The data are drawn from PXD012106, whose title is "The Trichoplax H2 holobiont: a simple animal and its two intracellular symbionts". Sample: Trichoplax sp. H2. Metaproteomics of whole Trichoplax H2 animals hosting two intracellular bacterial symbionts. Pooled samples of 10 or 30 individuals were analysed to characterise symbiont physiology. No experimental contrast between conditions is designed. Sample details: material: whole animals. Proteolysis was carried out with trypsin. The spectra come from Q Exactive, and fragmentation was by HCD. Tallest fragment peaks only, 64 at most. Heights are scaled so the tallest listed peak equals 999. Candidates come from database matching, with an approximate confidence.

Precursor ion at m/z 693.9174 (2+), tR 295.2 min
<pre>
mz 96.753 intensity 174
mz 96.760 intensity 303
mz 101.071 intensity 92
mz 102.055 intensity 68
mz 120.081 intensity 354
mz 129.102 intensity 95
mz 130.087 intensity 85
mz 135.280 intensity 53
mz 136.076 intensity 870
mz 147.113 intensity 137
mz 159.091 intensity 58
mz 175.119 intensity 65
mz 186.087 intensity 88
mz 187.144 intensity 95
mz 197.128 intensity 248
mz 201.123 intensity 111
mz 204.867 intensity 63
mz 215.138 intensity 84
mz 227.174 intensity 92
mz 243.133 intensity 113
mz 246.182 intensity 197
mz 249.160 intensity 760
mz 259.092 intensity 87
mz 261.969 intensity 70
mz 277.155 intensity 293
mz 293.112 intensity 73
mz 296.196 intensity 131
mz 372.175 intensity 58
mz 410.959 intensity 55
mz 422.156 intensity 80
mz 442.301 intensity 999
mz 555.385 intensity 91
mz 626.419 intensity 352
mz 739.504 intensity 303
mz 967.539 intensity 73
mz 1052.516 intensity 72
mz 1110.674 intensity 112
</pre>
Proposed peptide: IYEELLAIPVVK (0.99)
PTMs: none | Molecular formula: C67H111N13O18 | Calculated mass: 1385.8170 Da | Error: +2.3 ppm | Share of listed intensity explained: 76% | Bonds covered: 7 of 11 | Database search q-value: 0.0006 | Measured neutral mass: 1385.820 Da | Order taken from the database: I1-Y2, E3-L5, P9-V10
Peaks accounted for: 102.055 is imm(E), 129.102 is y1-H2O, 130.087 is y1-NH3, 136.076 is imm(Y), 147.113 is y1, 197.128 is int(PV), 215.138 is int(EL-CO), 227.174 is int(LL), 243.133 is int(EL), 246.182 is y2, 249.160 is a2, 259.092 is int(EE), 277.155 is b2, 293.112 is int(YE), 296.196 is int(PVV), 372.175 is int(EEL), 422.156 is int(YEE), 442.301 is y4, 555.385 is y5, 626.419 is y6, 739.504 is y7, 1110.674 is y10